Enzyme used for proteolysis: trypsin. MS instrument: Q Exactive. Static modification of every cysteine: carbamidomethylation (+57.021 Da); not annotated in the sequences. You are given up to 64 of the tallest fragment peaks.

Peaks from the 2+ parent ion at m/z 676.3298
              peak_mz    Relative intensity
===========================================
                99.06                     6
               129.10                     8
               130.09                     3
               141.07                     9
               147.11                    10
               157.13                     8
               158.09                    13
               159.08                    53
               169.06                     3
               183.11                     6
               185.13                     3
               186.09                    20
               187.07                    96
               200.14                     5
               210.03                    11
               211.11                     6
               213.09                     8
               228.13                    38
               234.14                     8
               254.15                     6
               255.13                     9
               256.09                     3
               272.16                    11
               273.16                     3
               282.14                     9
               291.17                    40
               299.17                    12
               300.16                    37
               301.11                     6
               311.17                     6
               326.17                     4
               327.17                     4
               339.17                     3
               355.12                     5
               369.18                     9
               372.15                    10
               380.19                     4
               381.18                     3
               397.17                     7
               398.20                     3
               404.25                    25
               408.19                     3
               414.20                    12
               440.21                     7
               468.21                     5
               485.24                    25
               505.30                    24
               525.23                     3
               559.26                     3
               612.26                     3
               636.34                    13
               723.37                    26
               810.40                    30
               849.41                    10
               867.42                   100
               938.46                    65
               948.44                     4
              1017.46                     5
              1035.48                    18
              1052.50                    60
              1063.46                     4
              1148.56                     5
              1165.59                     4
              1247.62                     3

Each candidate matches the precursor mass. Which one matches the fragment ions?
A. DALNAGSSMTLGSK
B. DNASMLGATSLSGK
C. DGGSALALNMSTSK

Best fit: A

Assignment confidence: high, 99%
Fragment ions:
mz,ion
129.10,y1-H2O
130.09,y1-NH3
147.11,y1
157.13,int(AL-CO)
158.09,int(NA-CO)
159.08,a2
169.06,b2-H2O
185.13,int(AL)
186.09,int(NA)
187.07,b2
200.14,int(LN-CO)
228.13,int(LN)
234.14,y2
272.16,a3
273.16,y3-H2O
282.14,b3-H2O
291.17,y3
299.17,int(ALN)
300.16,b3
397.17,b4-NH3
404.25,y4
414.20,b4
468.21,b5-NH3
485.24,b5
505.30,y5
525.23,b6-NH3
612.26,b7-NH3
636.34,y6
723.37,y7
810.40,y8
849.41,y9-H2O
867.42,y9
938.46,y10
1035.48,y11-NH3
1052.50,y11
1148.56,y12-NH3
1165.59,y12